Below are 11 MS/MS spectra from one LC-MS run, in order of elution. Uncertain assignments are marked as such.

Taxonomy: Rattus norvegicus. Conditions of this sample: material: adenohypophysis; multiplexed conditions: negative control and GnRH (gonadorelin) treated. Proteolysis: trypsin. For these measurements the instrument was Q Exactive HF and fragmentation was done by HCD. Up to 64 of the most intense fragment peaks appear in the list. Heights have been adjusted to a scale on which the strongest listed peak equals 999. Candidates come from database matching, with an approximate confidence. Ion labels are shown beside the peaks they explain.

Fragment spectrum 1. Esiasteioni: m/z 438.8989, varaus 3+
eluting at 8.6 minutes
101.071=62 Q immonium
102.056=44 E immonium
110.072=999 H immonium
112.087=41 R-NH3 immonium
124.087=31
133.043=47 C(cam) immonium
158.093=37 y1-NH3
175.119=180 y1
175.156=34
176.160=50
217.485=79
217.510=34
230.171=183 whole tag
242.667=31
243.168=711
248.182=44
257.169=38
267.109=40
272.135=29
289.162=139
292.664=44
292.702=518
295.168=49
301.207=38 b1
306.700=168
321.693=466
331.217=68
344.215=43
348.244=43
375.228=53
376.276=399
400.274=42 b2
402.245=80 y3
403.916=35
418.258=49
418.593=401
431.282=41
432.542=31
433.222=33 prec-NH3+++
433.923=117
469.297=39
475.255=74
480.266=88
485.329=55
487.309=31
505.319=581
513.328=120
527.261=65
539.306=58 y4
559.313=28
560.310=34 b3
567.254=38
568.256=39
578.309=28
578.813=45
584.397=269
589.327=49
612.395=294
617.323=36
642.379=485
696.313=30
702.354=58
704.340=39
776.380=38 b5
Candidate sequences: {"(tmt)-AVC(cam)SEHQVR": "low"}
Observed mass: 1313.675 Da

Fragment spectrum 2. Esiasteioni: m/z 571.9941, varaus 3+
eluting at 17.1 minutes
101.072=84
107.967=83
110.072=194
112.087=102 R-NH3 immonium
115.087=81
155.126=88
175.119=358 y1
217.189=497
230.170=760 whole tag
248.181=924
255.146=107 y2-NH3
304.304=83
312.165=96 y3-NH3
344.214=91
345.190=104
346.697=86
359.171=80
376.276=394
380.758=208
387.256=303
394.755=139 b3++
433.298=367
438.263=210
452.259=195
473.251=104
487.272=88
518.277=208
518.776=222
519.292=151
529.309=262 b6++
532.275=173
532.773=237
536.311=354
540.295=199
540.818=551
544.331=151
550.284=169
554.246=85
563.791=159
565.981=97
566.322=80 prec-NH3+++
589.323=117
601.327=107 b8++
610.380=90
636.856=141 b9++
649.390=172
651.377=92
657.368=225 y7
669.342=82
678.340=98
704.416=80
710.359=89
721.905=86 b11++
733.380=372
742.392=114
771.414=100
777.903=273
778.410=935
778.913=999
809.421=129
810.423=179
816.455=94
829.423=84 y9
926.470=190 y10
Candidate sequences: {"(tmt)-K(tmt)NSPGN(deam)GSALGPR": "low"}
Observed mass: 1712.960 Da

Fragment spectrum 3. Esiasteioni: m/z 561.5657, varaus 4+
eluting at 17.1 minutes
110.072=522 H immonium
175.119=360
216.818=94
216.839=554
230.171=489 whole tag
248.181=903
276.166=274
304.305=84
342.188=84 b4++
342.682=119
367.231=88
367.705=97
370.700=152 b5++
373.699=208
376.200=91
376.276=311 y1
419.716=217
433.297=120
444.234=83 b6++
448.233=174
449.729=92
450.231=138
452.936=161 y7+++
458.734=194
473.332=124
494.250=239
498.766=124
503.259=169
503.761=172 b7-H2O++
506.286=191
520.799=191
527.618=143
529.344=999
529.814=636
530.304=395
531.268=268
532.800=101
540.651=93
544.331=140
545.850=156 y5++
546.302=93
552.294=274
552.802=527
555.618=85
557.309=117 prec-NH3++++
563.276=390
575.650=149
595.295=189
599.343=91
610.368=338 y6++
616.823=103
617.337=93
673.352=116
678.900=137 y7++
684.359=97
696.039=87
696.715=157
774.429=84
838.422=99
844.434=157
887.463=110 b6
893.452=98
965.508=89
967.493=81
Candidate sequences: {"(tmt)-NTTHGFHEEEVK(tmt)K(tmt)": "high"}
PTMs: a TMT 6/10/11-plex tag on the N-terminus, a TMT 6/10/11-plex tag on K12 and a TMT 6/10/11-plex tag on K13
Backbone bonds with an ion: 6 of 12
Observed mass: 2242.234 Da
Specificity: one end was not made by the enzyme

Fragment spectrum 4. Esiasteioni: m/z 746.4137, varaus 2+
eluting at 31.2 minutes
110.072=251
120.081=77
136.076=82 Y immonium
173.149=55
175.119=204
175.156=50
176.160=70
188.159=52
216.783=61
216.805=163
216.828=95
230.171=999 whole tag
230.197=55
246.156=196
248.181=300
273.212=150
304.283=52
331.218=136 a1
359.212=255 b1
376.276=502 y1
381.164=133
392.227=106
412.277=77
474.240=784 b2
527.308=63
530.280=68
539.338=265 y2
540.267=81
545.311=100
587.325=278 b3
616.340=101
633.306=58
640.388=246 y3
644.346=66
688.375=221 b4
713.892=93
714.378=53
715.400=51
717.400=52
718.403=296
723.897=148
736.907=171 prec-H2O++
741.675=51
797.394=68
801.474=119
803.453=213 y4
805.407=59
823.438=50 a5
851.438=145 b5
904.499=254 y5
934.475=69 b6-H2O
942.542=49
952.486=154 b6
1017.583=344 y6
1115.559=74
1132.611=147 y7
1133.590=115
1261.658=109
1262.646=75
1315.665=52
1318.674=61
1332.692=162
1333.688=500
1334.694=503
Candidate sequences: {"(tmt)-EDITYTYK(tmt) via the M+1 peak": "high"}
PTMs: a TMT 6/10/11-plex tag on the N-terminus and a TMT 6/10/11-plex tag on K8
Backbone bonds with an ion: 7 of 7
Observed mass: 1490.813 Da (M+1 peak)

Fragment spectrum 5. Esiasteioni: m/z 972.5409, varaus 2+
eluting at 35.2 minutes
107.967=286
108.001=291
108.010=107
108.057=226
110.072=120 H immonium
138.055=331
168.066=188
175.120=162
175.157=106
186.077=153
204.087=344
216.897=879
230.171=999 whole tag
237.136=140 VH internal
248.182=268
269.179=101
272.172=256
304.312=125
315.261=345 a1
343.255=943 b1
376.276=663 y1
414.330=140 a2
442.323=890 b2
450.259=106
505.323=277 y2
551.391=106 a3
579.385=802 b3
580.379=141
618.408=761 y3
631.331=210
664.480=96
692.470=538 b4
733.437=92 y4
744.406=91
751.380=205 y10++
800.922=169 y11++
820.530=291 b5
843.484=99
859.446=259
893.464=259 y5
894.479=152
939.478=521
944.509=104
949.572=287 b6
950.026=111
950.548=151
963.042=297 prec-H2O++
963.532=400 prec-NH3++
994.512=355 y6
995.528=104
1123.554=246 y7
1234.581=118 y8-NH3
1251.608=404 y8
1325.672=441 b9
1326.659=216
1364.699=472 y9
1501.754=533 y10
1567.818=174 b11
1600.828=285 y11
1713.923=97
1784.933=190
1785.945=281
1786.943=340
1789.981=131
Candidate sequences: {"(tmt)-IVHLQETC(cam)DLEK(tmt) via the M+1 peak": "high"}
PTMs: a TMT 6/10/11-plex tag on the N-terminus, carbamidomethylation on C8 and a TMT 6/10/11-plex tag on K12
Backbone bonds with an ion: 11 of 11
Observed mass: 1943.067 Da (M+1 peak)

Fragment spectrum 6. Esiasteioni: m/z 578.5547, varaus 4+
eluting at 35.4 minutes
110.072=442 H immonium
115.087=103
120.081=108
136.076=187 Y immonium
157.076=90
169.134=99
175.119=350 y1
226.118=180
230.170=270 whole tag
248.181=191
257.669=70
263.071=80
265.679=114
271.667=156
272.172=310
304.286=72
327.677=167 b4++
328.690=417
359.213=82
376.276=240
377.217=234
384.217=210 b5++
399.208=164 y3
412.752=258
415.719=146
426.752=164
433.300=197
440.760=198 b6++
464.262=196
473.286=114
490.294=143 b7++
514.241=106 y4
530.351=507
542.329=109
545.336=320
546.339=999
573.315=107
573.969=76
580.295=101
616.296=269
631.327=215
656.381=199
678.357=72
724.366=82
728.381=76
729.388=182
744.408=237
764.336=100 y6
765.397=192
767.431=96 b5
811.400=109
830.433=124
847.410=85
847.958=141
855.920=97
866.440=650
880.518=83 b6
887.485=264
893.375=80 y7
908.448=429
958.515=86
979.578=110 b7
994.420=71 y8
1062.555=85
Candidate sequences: {"(tmt)-GHTEIIVPQLTESYN(deam)SHR": "high"}
PTMs: a TMT 6/10/11-plex tag on the N-terminus and deamidation on N15
Backbone bonds with an ion: 10 of 17
Observed mass: 2310.190 Da

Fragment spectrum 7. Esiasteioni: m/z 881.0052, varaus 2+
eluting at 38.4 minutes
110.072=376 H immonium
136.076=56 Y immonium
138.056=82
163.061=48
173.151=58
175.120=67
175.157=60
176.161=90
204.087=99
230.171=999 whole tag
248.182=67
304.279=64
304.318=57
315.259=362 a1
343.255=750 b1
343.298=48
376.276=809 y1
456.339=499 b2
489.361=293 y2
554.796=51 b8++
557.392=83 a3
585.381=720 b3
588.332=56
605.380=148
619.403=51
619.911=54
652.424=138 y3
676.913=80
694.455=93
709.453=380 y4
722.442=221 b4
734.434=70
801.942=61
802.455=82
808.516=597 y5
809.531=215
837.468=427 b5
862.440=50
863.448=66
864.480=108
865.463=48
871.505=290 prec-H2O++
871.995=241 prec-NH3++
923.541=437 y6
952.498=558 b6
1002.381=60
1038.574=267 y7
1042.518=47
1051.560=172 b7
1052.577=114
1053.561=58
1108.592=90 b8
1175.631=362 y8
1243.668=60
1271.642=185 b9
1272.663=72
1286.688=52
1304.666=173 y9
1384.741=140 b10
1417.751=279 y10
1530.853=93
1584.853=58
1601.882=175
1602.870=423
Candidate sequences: {"(tmt)-ILEHDDVGYLK(tmt) via the M+1 peak": "high"}
PTMs: a TMT 6/10/11-plex tag on the N-terminus and a TMT 6/10/11-plex tag on K11
Backbone bonds with an ion: 10 of 10
Observed mass: 1759.996 Da (M+1 peak)

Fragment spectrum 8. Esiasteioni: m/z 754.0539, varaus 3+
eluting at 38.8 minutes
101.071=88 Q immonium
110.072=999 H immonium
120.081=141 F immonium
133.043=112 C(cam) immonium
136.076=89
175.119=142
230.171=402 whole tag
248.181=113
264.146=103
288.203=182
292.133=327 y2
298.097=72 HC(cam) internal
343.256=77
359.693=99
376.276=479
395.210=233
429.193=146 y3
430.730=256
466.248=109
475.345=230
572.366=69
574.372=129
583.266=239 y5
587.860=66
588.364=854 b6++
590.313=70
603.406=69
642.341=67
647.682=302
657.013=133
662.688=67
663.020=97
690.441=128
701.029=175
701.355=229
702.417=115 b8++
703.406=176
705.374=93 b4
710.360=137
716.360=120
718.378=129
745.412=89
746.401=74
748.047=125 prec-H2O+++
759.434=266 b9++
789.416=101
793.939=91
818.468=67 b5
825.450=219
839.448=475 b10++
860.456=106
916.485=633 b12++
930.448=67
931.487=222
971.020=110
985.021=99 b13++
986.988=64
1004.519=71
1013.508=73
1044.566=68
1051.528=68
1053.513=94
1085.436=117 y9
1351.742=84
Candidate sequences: {"(tmt)-EQFALK(tmt)PMNC(cam)PGHC(cam)L": "high"}
PTMs: a TMT 6/10/11-plex tag on the N-terminus, a TMT 6/10/11-plex tag on K6, carbamidomethylation on C10 and carbamidomethylation on C14
Backbone bonds with an ion: 8 of 14
Observed mass: 2259.140 Da
Specificity: one end was not made by the enzyme

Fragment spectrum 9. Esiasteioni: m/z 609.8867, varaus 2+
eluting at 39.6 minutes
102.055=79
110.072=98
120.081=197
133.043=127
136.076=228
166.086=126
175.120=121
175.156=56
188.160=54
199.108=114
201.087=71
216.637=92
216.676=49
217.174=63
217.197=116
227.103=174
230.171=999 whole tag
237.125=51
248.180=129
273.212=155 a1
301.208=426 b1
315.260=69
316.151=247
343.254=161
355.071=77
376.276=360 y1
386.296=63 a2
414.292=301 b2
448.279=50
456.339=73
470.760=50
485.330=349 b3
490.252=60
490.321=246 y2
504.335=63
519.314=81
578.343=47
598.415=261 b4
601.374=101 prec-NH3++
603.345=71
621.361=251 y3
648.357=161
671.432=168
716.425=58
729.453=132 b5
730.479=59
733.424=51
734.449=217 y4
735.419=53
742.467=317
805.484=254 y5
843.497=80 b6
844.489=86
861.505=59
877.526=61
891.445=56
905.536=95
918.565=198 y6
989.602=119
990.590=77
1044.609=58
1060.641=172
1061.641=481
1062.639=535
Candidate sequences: {"(tmt)-ALALMNK(tmt)": "high"}
PTMs: a TMT 6/10/11-plex tag on the N-terminus and a TMT 6/10/11-plex tag on K7
Backbone bonds with an ion: 6 of 6
Observed mass: 1217.759 Da
Specificity: one end was not made by the enzyme

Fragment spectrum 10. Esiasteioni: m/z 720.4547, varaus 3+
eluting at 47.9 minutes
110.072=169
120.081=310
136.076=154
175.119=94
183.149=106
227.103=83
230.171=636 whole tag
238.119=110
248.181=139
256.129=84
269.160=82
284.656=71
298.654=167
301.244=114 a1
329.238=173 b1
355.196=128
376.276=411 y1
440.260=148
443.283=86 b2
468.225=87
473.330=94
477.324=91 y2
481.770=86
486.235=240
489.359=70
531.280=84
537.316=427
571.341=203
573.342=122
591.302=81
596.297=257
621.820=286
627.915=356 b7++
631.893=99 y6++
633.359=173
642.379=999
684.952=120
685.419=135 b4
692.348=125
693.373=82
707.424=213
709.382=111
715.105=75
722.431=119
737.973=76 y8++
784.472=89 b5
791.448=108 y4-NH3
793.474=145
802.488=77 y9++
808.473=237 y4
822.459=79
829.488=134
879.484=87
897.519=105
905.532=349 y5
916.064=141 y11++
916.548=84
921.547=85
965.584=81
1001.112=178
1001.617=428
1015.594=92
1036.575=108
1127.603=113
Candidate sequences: {"(tmt)-VNLEVIK(tmt)PW(diox)ITK(tmt)": "fairly high"}
PTMs: a TMT 6/10/11-plex tag on the N-terminus, a TMT 6/10/11-plex tag on K7, dioxidation on W9 and a TMT 6/10/11-plex tag on K12
Backbone bonds with an ion: 10 of 11
Observed mass: 2158.342 Da

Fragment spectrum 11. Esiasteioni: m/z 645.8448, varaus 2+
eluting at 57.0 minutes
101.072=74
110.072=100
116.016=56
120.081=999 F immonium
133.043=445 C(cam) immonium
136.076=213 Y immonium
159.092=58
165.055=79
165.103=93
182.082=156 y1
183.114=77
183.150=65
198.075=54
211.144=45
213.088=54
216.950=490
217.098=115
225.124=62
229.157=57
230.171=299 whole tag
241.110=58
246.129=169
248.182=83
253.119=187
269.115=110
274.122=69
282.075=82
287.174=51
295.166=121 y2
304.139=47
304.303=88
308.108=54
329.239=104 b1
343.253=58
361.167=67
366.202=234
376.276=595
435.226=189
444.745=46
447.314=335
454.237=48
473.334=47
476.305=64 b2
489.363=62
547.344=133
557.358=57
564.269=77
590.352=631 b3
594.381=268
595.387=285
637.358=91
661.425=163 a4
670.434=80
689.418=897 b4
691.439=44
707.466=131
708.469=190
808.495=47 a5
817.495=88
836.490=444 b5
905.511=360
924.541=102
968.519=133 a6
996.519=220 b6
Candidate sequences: {"(tmt)-VFNVFC(cam)LY": "high"}
PTMs: a TMT 6/10/11-plex tag on the N-terminus and carbamidomethylation on C6
Backbone bonds with an ion: 7 of 7
Observed mass: 1289.675 Da
Specificity: one end was not made by the enzyme